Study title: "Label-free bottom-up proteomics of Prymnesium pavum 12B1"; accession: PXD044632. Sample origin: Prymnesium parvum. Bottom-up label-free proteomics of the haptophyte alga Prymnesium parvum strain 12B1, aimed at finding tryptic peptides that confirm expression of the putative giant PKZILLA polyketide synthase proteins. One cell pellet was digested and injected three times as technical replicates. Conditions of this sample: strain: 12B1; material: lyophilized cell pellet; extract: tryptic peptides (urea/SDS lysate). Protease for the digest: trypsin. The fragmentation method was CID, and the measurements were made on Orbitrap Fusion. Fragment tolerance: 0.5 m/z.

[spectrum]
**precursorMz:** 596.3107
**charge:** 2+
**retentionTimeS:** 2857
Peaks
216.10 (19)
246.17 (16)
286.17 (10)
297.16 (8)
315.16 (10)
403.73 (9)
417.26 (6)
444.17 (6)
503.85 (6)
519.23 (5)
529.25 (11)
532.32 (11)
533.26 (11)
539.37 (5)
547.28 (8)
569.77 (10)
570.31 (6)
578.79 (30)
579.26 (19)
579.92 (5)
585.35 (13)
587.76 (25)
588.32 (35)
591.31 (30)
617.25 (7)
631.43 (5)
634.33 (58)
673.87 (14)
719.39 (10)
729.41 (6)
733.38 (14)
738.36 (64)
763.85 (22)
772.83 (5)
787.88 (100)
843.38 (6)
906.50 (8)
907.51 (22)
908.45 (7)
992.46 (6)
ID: DAVSTSVSLQGK
P(correct): 0.90
Theoretical neutral mass: 1190.6143 Da | Protein: C2 domain-containing protein (AB1Y20_001350, A0AB34KB62) | Species: Prymnesium parvum | Order not fixed by the main ion series: D1-V3, S4-S6, S8-K12
Labelled peaks: b3+ (286.17), y3-NH3+ (315.16), y5+ (532.32), a6+ (533.26), y6+ (631.43), a8+ (719.39), b8-H2O+ (729.41), b9-NH3+ (843.38), y9+ (906.50)